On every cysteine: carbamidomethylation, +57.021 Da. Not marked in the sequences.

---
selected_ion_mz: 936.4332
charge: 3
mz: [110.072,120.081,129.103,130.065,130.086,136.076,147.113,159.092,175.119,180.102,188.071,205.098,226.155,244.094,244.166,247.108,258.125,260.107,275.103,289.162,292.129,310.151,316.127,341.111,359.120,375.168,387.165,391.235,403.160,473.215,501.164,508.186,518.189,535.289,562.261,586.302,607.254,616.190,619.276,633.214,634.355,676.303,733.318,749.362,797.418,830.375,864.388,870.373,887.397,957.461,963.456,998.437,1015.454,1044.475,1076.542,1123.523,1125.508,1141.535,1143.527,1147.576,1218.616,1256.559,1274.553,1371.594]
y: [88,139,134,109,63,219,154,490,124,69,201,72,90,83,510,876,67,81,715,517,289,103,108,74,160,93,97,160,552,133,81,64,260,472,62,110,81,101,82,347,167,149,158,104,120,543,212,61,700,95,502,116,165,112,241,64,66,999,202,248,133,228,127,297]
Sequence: ATHYLYDVIAAWEMQQGPGGGSADNR
ID confidence: 99%
Also possible: none close
Modified residues: none | Formula: C122H179N35O40S | Theoretical neutral mass: 2806.2769 Da | Precursor error: +0.3 ppm | Explained intensity: 42% | Bonds covered: 19 of 25 | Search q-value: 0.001 | Measured neutral mass: 2806.278 Da | Stretches of unproven order: A1-H3, W12-E13, M14-Q15, S22-D24
Peaks accounted for:
175.119  y1
289.162  y2
562.261  y5
619.276  y6
676.303  y7
733.318  y8
830.375  y9
887.397  y10
1015.454  y11
1274.553  y13
310.151  b3
473.215  b4
586.302  b5
749.362  b6
864.388  b7
963.456  b8
1076.542  b9
1147.576  b10
1218.616  b11
1123.523  b21^2
387.165  y3-17
870.373  y10-17
998.437  y11-17
1125.508  y12-18
258.125  int. AW
260.107  int. MQ
316.127  int. WE
110.072  immonium H
136.076  immonium Y
159.092  immonium W

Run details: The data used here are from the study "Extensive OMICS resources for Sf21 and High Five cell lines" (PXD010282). Organisms in this study: Spodoptera frugiperda and Trichoplusia ni. Sample conditions: strain: Sf21; material: cells; extract: tryptic peptides, high pH reversed-phase prefractionated; method: MaxQuant Andromeda peak list, HCD FTMS. The peptides result from digestion with trypsin. Note that fragments of known charge are reported as if singly charged.